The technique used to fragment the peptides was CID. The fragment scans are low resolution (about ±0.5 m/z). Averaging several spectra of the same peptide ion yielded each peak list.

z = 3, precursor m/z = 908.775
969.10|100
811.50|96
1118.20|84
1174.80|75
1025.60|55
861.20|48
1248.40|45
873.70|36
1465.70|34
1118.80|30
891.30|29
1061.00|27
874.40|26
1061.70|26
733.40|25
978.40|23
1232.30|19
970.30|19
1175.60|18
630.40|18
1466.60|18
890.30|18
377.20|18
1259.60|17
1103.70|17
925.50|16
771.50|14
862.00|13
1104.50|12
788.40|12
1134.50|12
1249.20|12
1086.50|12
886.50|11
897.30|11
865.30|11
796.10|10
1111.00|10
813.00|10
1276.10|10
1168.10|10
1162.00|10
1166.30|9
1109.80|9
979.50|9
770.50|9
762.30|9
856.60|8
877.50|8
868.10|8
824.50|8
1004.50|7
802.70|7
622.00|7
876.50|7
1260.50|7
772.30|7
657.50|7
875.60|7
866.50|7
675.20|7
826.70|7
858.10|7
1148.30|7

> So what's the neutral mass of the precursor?
2723.303 Da = 3 × (m/z − 1.00728).

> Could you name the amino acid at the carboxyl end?
Arginine, symbol R.

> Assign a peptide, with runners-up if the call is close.
NDFLNALSEVRPAYGVSEEELESR
Match confidence: secure

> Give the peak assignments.
377.20 -> b3; 630.40 -> b11^2+; 675.20 -> b6; 733.40 -> y13^2+; 762.30 -> y6; 788.40 -> b7; 796.10 -> b14^2+; 811.50 -> y14^2+; 824.50 -> b15^2+; 861.20 -> y15^2+; 873.70 -> b16^2+; 891.30 -> y7; 925.50 -> y16^2+; 969.10 -> y17^2+; 978.40 -> y8; 979.50 -> y8 13C; 1004.50 -> b9; 1025.60 -> y18^2+; 1061.00 -> y19^2+; 1086.50 -> b10-NH3; 1111.00 -> b20^2+; 1118.20 -> y20^2+; 1134.50 -> y10; 1174.80 -> y21^2+; 1232.30 -> b22^2+; 1248.40 -> y22^2+; 1259.60 -> b11; 1260.50 -> b11 13C; 1276.10 -> b23^2+; 1465.70 -> y13; 1466.60 -> y13 13C

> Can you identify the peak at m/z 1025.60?
m/z 1025.60 is assigned as y18^2+, that is, the last 18 residues (LSEVRPAYGVSEEELESR), charge 2+.

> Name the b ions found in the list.
b3, b6, b7, b9, b11, b14, b15, b16, b20, b22 and b23.

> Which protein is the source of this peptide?
Vesicular-fusion protein sec18 (sec18, Q9P7Q4), residues 528 to 551.

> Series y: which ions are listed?
y6, y7, y8, y10, y13, y14, y15, y16, y17, y18, y19, y20, y21 and y22.